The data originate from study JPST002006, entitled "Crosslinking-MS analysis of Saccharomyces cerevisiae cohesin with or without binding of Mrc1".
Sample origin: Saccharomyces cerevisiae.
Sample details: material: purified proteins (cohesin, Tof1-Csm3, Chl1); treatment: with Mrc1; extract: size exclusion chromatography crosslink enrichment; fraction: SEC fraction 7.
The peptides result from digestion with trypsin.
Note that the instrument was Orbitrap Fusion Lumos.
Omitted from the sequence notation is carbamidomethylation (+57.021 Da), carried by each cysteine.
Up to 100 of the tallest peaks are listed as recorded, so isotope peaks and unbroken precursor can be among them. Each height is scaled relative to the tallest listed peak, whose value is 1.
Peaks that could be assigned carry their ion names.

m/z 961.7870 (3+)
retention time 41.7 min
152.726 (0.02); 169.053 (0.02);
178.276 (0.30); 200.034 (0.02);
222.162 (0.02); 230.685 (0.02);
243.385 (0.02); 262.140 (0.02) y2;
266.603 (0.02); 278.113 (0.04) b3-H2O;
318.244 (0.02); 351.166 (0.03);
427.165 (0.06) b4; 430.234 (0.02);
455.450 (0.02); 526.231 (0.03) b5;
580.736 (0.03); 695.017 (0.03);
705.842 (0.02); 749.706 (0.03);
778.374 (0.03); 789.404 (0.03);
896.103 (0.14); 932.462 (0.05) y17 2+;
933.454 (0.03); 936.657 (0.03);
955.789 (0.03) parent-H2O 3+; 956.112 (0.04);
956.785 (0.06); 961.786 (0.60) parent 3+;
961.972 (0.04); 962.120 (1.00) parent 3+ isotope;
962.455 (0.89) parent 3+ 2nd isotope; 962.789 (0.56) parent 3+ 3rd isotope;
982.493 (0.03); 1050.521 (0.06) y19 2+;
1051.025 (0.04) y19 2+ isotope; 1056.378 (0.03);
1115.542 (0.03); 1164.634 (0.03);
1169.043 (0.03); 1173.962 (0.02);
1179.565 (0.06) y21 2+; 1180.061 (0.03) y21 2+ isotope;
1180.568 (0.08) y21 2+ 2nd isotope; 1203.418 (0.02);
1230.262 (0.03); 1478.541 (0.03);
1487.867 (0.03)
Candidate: (pyro)-QSPMVEEHVTSAEERPIVADSFAQDK [toss-up]